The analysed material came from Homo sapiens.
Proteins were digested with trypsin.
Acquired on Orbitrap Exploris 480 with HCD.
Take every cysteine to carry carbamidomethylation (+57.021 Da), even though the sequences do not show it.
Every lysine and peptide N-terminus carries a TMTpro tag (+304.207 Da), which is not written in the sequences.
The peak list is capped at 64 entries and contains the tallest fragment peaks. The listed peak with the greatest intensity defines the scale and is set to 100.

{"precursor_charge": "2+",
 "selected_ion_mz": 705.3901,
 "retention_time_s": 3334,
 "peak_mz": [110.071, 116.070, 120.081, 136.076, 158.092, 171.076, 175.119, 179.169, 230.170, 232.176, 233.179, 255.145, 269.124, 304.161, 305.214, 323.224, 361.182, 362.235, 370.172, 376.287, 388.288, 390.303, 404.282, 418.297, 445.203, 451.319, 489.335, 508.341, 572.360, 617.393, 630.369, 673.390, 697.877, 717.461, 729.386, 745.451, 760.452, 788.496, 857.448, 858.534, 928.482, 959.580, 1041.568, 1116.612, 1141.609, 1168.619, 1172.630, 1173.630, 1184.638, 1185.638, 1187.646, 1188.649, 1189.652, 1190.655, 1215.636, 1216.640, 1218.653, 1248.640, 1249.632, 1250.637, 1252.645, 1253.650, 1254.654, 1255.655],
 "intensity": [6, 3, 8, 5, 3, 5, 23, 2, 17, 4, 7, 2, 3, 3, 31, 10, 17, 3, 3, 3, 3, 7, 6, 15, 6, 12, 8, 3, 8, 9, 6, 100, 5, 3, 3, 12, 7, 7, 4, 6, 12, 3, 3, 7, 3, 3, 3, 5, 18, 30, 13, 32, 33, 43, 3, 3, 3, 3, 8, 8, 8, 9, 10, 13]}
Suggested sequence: LAQQLTM[+15.9949]ER, 90%
Modifications: oxidation on M7; Monoisotopic mass: 1408.7669 Da; Mass error: -0.9 ppm; Explained intensity: 36%; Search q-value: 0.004; Species: Homo sapiens; Precursor neutral mass: 1408.766 Da
Fragment annotation: 158.092 y_1-NH3 | 175.119 y_1 | 304.161 y_2 | 305.214 cleaved tag | 390.303 a_1 | 418.297 b_1 | 489.335 b_2 | 617.393 b_3 | 673.390 precursor-CH4SO²⁺ | 717.461 a_4 | 729.386 y_6-CH4SO | 745.451 b_4 | 857.448 y_7-CH4SO | 858.534 b_5 | 928.482 y_8-CH4SO | 959.580 b_6